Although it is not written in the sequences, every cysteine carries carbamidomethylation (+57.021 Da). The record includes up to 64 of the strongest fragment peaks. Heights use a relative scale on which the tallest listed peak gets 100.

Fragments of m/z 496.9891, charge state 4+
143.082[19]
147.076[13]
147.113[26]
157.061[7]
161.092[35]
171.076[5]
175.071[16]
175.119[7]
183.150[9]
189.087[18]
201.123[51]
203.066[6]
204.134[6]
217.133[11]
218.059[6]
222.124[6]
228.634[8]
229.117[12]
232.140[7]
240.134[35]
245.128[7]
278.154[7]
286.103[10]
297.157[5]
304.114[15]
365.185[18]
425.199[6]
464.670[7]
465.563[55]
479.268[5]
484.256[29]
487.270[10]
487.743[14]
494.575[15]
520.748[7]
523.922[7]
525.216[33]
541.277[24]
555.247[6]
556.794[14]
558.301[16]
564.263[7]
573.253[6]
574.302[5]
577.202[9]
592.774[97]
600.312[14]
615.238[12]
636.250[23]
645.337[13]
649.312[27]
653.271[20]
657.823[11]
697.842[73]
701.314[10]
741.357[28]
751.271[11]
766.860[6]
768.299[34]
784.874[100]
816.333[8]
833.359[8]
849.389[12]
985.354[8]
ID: TSDISSPIGSHREEQEGR
Conf.: 99%
PTMs: none; Formula: C79H129N27O33; Theoretical neutral mass: 1983.9246 Da; Error: +1.4 ppm; Matched intensity: 54%; Cleavages seen: 11 of 17; Source protein: Zinc finger protein Rlf (RLF, Q13129); Location: 1268-1285
Peak labels: 175.12 y1 +R, 232.14 y2 +G, 520.75 y8++, 564.26 y9++ +S, 592.77 y10++ +G, 649.31 y11++ +I, 697.84 y12++ +P, 465.56 y12+++, 741.36 y13++ +S, 494.58 y13+++, 784.87 y14++ +S, 189.09 b2 +TS, 304.11 b3 +D, 171.08 b2-H2O, 286.10 b3-H2O, 573.25 b6-H2O, 161.09 a2, 147.08 internal-SS-CO, 157.06 internal-SS-H2O, 175.07 internal-SS, 201.12 internal-IS, 203.07 internal-SD, 229.12 internal-DI
Looks chimeric with: EKPFGCDQCSMK [z=3] - 147.11 y1, 278.15 y2, 365.19 y3, 525.22 y4, 653.27 y5, 768.30 y6, 985.35 y8

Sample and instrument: The biological source of the sample is Homo sapiens. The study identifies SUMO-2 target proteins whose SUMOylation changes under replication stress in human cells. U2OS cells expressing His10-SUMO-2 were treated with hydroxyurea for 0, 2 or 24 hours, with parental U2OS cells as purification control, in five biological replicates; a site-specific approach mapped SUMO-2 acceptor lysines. The sample: strain: U2OS; treatment: hydroxyurea; time: 2 h; extract: His10-SUMO-2 conjugate purification (denaturing). Protease for the digest: trypsin. Fragmented using HCD.